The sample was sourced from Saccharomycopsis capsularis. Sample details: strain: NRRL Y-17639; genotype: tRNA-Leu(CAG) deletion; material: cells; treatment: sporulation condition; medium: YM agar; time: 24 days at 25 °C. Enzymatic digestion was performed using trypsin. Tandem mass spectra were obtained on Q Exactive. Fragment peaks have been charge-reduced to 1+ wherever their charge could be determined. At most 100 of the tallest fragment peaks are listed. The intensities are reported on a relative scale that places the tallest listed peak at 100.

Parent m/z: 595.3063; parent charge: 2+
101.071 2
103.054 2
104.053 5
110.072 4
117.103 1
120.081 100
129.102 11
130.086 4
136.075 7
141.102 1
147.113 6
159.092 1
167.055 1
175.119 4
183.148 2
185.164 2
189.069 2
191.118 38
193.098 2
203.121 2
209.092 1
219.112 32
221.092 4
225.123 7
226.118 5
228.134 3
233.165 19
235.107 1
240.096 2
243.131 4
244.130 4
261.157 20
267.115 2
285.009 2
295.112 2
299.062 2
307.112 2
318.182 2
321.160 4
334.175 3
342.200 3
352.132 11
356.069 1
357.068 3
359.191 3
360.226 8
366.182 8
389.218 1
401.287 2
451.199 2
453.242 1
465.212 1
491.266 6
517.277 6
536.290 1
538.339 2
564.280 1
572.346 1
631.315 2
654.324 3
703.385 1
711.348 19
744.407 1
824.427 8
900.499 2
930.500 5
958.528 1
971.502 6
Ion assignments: 147.113: y1 +K, 261.157: y2 +N, 360.226: y3 +V, 491.266: y4 +M, 654.324: y5 +Y, 711.348: y6 +G, 824.427: y7 +L, 971.502: y8 +F, 219.112: b2 +AF, 366.182: b3 +F, 536.290: b5 +LG, 129.102: y1-H2O, 130.086: y1-NH3, 244.130: y2-NH3, 191.118: a2, 193.098: int GY-CO, 221.092: int GY, 267.115: int YM-CO, 295.112: int YM, 318.182: int FLG, 334.175: int LGY, 352.132: int GYM, 451.199: int GYMV, 104.053: imm. M, 120.081: imm. F, 136.075: imm. Y
Suggested sequence: AFFLGYMVNK, 0.99
PTMs: none
Measured neutral mass: 1188.598 Da